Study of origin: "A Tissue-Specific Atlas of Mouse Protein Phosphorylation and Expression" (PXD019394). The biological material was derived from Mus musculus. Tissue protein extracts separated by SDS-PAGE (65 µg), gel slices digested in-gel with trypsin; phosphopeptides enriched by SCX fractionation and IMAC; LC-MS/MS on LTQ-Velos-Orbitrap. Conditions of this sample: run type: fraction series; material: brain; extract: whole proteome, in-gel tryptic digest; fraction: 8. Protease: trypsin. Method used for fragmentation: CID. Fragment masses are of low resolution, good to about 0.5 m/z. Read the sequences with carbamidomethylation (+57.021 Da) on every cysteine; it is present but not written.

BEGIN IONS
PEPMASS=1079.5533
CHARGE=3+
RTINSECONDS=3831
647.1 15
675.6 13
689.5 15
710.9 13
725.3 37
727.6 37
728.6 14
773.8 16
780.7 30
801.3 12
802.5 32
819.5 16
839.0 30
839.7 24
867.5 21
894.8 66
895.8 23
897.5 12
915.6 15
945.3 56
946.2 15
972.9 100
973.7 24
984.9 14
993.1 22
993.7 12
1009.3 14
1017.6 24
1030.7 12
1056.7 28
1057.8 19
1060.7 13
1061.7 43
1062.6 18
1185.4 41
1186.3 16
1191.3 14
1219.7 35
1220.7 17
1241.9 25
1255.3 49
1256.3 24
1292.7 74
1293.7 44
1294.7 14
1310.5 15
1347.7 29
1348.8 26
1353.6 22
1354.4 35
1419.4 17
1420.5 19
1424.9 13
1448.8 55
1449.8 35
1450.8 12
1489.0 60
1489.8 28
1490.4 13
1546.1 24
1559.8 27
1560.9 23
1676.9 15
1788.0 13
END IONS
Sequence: unassigned